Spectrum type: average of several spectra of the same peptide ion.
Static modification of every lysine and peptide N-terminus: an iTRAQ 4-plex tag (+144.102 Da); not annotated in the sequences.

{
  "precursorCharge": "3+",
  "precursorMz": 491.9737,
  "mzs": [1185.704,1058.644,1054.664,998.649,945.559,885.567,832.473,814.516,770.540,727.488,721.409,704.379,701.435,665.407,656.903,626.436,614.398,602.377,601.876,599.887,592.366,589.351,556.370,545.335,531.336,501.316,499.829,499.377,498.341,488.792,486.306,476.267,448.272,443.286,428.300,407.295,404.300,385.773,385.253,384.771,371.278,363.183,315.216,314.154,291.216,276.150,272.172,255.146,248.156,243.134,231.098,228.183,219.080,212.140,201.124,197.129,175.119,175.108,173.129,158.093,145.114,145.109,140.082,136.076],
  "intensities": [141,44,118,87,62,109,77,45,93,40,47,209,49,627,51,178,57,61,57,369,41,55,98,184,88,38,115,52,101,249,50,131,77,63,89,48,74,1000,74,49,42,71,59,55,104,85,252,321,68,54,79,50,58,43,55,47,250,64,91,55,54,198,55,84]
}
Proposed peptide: MSLLDKLLPR
Confidence in the match: 99%
Monoisotopic mass: 1472.8992 Da
Peak identities: 145.109 [intact tag], 158.093 [y1-17], 173.129 [internal SL-28], 175.119 [y1], 201.124 [internal SL], 248.156 [a1], 255.146 [y2-17], 272.172 [y2], 276.150 [b1], 363.183 [b2], 385.253 [y3], 385.773 [y5^2+], 443.286 [y6^2+], 448.272 [a3], 476.267 [b3], 488.792 [b6^2+], 498.341 [y4], 499.377 [internal KLL], 499.829 [y7^2+], 501.316 [internal LDK], 545.335 [b7^2+], 556.370 [y8^2+], 589.351 [b4], 599.887 [y9^2+], 601.876 [b8^2+], 602.377 [b8^2+ 13C], 614.398 [internal LLDK], 704.379 [b5], 770.540 [y5], 885.567 [y6], 998.649 [y7]

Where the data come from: Sample from Plasmodium falciparum. Note that fragmentation was by HCD.